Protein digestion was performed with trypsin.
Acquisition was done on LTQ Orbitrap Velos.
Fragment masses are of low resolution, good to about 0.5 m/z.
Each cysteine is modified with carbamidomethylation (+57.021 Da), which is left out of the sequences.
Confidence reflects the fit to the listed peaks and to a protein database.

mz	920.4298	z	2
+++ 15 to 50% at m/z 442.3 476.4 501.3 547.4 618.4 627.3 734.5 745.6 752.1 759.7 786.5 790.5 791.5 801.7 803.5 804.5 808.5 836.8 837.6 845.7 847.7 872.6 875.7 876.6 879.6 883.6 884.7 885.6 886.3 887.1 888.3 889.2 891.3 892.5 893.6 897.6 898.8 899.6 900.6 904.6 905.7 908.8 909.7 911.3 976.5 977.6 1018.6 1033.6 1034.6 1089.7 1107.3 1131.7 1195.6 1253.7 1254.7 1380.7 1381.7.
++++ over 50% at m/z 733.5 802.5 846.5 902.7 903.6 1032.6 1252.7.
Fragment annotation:
476.4,y4
547.4,y5
618.4,y6
733.5,y7
846.5,y8
1032.6,y9
1195.6,y10
1252.7,y11
1380.7,y12
808.5,b7
442.3,b4-H2O
627.3,b6-H2O
790.5,b7-H2O
976.5,b8-H2O
734.5,y7 M+1
847.7,y8 M+1
1033.6,y9 M+1
1253.7,y11 M+1
1381.7,y12 M+1
Proposed peptides:
* ESGWQGYWIDAASTLR | 0.99
Elemental formula: C83H118N22O26
Monoisotopic mass: 1838.8588 Da
Explained intensity: 36%
Cleavages seen: 9 of 15
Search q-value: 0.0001
Measured neutral mass: 1838.845 Da